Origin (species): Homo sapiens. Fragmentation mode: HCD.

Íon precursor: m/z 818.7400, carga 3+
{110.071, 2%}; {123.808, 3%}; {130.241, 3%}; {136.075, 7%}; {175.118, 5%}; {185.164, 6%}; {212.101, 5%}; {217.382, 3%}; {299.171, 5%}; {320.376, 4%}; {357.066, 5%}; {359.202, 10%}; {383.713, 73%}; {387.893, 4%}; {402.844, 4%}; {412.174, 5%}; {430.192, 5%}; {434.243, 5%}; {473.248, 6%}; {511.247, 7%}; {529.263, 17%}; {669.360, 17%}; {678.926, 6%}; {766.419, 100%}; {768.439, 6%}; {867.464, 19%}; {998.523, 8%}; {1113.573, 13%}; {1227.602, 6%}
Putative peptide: VDQSVVNSGNLLNDMTPPVNPSR with an M+1 precursor (confidence 80%)
Neutral mass: 2453.198 Da (M+1 peak)
Fragment annotation:
{110.071, 2%} [unassigned]; {123.808, 3%} [unassigned]; {130.241, 3%} [unassigned]; {136.075, 7%} [unassigned]; {175.118, 5%} [y1]; {185.164, 6%} [unassigned]; {212.101, 5%} [NP internal]; {217.382, 3%} [unassigned]; {299.171, 5%} [unassigned]; {320.376, 4%} [unassigned]; {357.066, 5%} [unassigned]; {359.202, 10%} [y3]; {383.713, 73%} [y7^2]; {387.893, 4%} [unassigned]; {402.844, 4%} [unassigned]; {412.174, 5%} [b4-H2O]; {430.192, 5%} [b4]; {434.243, 5%} [y8^2]; {473.248, 6%} [y4]; {511.247, 7%} [b5-H2O]; {529.263, 17%} [b5]; {669.360, 17%} [y6]; {678.926, 6%} [unassigned]; {766.419, 100%} [y7]; {768.439, 6%} [unassigned]; {867.464, 19%} [y8]; {998.523, 8%} [y9]; {1113.573, 13%} [b11]; {1227.602, 6%} [y11]